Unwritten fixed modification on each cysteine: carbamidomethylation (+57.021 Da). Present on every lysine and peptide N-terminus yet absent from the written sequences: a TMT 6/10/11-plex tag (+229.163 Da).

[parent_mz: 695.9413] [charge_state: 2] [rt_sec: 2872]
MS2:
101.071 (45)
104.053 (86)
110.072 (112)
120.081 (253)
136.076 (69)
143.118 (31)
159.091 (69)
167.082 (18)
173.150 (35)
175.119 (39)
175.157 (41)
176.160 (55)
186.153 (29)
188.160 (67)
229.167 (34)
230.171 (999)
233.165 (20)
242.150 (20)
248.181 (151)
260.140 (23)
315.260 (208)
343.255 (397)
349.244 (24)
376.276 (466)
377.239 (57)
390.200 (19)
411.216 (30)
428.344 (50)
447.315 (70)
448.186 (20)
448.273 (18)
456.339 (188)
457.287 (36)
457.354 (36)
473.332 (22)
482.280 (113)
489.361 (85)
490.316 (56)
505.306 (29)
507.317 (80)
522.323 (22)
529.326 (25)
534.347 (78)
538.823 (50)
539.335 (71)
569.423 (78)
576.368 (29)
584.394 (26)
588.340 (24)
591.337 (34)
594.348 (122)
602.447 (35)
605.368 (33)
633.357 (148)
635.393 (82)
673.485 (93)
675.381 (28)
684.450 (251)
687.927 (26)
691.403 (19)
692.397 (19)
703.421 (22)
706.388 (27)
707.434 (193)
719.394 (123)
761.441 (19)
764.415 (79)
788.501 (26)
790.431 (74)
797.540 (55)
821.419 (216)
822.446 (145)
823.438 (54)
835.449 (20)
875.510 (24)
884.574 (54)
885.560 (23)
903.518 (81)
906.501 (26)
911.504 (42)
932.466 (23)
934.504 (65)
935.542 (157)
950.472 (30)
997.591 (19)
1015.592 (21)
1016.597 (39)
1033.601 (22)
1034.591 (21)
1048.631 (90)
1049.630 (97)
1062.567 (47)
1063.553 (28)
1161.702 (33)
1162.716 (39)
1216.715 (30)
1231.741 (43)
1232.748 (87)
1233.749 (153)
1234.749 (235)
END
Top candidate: LILDLSMK
Confidence in the match: very strong
Modifications: only the fixed ones | Precursor mass error: +0.7 ppm | Bonds covered: 7 of 7 | Source protein: Spermine synthase (SMS, P52788) | Location: 297-304 | Precursor neutral mass: 1389.868 Da | Order not shown by the fragments: none
Assignments:
- 104.053: M immonium
- 230.171: whole tag
- 315.260: a1
- 343.255: b1
- 376.276: y1
- 428.344: a2
- 456.339: b2
- 507.317: y2
- 569.423: b3
- 594.348: y3
- 684.450: b4
- 707.434: y4
- 797.540: b5
- 884.574: b6
- 935.542: y6
- 997.591: b7-H2O
- 1048.631: y7
- 1049.630: y7 iso1
Likely co-fragmented peptide: FAGQMGIQLFETSAK (3+, m/z 696.05): y2 447.315, b2 448.273, y3 534.347, b4 633.357, y4 635.393, b6 821.419, y6 911.504, b7 934.504, b8 1062.567

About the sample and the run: Species: Homo sapiens. Conditions of this sample: run type: fraction series; material: synovial tissue; mixed groups: rheumatoid arthritis pools and osteoarthritis pools; extract: high pH reversed-phase peptide fraction. Protease: trypsin. For these measurements the instrument was Q Exactive and fragmentation was done by HCD.